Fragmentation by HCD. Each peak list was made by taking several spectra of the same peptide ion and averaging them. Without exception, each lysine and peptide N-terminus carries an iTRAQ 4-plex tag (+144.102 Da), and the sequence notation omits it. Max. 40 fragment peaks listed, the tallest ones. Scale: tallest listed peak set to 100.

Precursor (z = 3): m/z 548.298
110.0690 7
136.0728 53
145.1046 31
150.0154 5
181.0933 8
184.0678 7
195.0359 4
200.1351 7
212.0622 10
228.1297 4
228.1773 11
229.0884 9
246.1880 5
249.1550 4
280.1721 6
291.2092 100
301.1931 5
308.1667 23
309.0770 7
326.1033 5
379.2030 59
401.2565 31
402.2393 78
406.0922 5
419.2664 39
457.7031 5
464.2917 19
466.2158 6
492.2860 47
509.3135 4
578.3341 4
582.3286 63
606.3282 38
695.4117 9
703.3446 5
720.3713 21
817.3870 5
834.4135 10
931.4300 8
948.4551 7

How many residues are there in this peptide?
It contains 11 residues.

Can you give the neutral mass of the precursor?
1641.872 Da = 3 × (m/z − 1.00728).

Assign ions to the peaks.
{"291.21": "y1 +K", "419.27": "y2 +Q", "582.33": "y3 +Y", "695.41": "y4 +L", "308.17": "b1 +Y", "379.20": "b2 +A", "492.29": "b3 +L", "606.33": "b4 +N", "720.37": "b5 +N", "834.41": "b6 +N", "948.46": "b7 +N", "401.26": "y2-H2O", "402.24": "y2-NH3", "703.34": "b5-NH3", "817.39": "b6-NH3", "931.43": "b7-NH3", "280.17": "a1", "464.29": "a3", "578.33": "a4", "200.14": "int. LN-CO", "228.13": "int. LN", "229.09": "int. NN", "136.07": "imm. Y", "145.10": "cleaved tag"}

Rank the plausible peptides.
YALNNNNLYQK (prob. 0.99)

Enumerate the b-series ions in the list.
b1, b2, b3, b4, b5, b6 and b7.